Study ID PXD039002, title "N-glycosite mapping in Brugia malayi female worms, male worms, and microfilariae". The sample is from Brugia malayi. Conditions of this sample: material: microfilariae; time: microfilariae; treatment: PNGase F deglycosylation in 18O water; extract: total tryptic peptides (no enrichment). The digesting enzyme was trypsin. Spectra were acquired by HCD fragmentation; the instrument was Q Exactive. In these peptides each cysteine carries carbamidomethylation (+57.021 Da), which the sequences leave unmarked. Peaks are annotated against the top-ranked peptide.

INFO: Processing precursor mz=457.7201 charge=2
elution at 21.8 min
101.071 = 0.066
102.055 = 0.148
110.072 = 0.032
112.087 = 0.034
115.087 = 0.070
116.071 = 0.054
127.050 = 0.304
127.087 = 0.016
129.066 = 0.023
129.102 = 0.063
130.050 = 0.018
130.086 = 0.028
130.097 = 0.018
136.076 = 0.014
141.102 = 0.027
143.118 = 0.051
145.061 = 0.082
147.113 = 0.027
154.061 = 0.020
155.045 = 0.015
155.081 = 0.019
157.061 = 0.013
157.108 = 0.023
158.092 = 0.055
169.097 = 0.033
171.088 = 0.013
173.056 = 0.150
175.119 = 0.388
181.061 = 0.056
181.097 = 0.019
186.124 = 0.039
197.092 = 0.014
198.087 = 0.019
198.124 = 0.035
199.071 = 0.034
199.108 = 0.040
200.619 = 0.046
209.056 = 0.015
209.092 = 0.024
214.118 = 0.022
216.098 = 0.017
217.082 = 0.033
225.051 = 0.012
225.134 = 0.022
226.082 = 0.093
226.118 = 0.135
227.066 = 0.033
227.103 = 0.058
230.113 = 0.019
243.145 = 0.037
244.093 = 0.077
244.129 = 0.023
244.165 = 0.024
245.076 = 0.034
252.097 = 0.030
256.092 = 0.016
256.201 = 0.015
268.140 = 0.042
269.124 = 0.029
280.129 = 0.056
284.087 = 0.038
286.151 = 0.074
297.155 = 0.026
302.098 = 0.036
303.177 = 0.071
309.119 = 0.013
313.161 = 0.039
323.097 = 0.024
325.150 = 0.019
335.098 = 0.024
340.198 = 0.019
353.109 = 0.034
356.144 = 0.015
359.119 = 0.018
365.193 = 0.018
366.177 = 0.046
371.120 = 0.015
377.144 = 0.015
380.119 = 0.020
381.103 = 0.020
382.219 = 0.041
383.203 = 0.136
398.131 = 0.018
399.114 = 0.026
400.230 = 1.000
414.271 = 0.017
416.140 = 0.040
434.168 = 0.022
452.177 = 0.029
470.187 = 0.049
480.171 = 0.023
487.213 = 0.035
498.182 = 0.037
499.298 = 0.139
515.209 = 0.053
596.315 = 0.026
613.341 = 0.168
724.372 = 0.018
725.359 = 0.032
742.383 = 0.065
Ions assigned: 101.07 [Q immonium], 102.06 [E immonium], 112.09 [R-NH3 immonium], 145.06 [a_2], 155.05 [b_2-H2O], 157.11 [y_1-H2O], 158.09 [y_1-NH3], 173.06 [b_2], 175.12 [y_1], 186.12 [internal NV-CO], 198.12 [internal PQ-CO], 214.12 [internal NV], 216.10 [internal EN-CO], 217.08 [internal DE-CO], 226.08 [internal EN-H2O], 226.12 [internal PQ], 227.07 [internal DE-H2O], 244.09 [internal EN], 245.08 [internal DE], 284.09 [b_3-H2O], 286.15 [y_2-NH3], 302.10 [b_3], 303.18 [y_2], 359.12 [internal DEN], 382.22 [y_3-H2O], 383.20 [y_3-NH3], 398.13 [b_4-H2O], 399.11 [b_4-NH3], 400.23 [y_3], 416.14 [b_4], 487.21 [a_5], 498.18 [b_5-NH3], 499.30 [y_4], 515.21 [b_5], 596.32 [y_5-NH3], 613.34 [y_5], 724.37 [y_6-H2O], 725.36 [y_6-NH3], 742.38 [y_6]
Suggested sequence: GDENVPQR
Reliability: secure, 99%
Close rivals: none
Backbone bonds with an ion: 6 of 7 | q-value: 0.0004 | Organism: Brugia malayi